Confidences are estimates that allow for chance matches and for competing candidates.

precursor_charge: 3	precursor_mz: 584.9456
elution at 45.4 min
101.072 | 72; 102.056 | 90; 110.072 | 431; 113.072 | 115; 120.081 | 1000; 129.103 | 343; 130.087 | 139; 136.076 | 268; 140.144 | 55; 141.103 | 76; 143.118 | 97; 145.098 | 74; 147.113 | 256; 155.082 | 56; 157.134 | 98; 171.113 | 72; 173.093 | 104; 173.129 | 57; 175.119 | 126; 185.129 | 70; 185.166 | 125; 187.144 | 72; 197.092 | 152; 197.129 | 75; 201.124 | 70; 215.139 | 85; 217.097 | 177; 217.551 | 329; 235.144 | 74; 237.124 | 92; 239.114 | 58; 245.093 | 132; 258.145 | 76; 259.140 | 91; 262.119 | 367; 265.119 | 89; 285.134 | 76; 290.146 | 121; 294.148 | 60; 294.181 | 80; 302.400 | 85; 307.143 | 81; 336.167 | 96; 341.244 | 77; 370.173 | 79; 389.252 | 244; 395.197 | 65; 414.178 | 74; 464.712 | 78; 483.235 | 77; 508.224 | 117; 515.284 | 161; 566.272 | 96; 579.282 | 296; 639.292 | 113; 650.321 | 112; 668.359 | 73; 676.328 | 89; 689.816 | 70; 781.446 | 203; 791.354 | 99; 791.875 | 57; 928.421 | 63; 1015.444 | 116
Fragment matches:
110.072: immonium H
120.081: immonium F
129.103: y1-H2O
130.087: y1-NH3
136.076: immonium Y
147.113: y1
187.144: internal LT-CO
197.129: internal LT-H2O
215.139: internal LT
237.124: internal TY-CO
245.093: b2-NH3
262.119: b2
265.119: internal TY
389.252: y2
464.712: y7²⁺
508.224: y8²⁺
639.292: y10²⁺
676.328: y5
689.816: y11²⁺
791.354: y6
928.421: y7
1015.444: y8
Interpretation: FNLTYVSHDGDDK[GG]K [0.99]
Modifications: a diglycine remnant of ubiquitin on K13; Formula: C76H113N21O27; Theoretical neutral mass: 1751.8115 Da; Explained intensity: 50%; Backbone bonds with an ion: 9 of 13; From protein: Threonine--tRNA ligase 1, cytoplasmic (TARS1, P26639)

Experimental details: The sample was sourced from Homo sapiens. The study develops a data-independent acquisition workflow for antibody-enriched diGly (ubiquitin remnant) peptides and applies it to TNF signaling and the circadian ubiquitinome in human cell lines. Conditions of this sample: strain: U2OS; material: cells; treatment: MG132 (proteasome inhibitor); dose: 10 µM; time: 4 h; medium: DMEM with 10% fetal bovine serum; extract: diGly (K-ε-GG) antibody enrichment; fraction: pool P1. Cleaved with trypsin. Fragmentation by HCD; spectra measured on Q Exactive.